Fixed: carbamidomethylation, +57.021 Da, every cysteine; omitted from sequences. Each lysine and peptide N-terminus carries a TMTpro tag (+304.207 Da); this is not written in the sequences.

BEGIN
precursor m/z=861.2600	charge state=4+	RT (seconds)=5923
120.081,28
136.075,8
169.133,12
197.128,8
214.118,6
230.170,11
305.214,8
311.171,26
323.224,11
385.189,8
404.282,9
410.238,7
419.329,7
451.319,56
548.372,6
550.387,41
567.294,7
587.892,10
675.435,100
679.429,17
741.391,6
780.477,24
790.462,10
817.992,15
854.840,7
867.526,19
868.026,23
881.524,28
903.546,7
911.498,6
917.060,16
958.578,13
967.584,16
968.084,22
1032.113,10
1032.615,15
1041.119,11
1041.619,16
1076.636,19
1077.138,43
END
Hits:
1. VE[Methyl]TGVLKPGMVVTFAPVNVTTEVK	very weak, 35%
Neutral mass: 3441.011 Da
Annotation: 675.44 is b7²⁺; 451.32 is y1; 1077.14 is b15²⁺+i; 550.39 is y2; 120.08 is imm(F); 881.52 is y5; 311.17 is int. PVN; 780.48 is y4; 868.03 is b11²⁺+i; 968.08 is b13²⁺+i; 1076.64 is b15²⁺; 867.53 is b11²⁺; 679.43 is y3; 967.58 is b13²⁺; 1041.62 is b14²⁺+i; 917.06 is b12²⁺; 817.99 is b10²⁺; 1032.62 is b14-H2O²⁺+i; 958.58 is b13-H2O²⁺; 169.13 is int. PV-CO; 1041.12 is b14²⁺; 1032.11 is b14-H2O²⁺; 404.28 is b1; 305.21 is tag ion; 385.19 is int. PGMV; 197.13 is int. PV; 410.24 is int. PVNV; 214.12 is int. VN

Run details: Sample source (organism): Homo sapiens. Protein cleavage by trypsin. The instrument was Orbitrap Exploris 480, and the fragmentation method was HCD.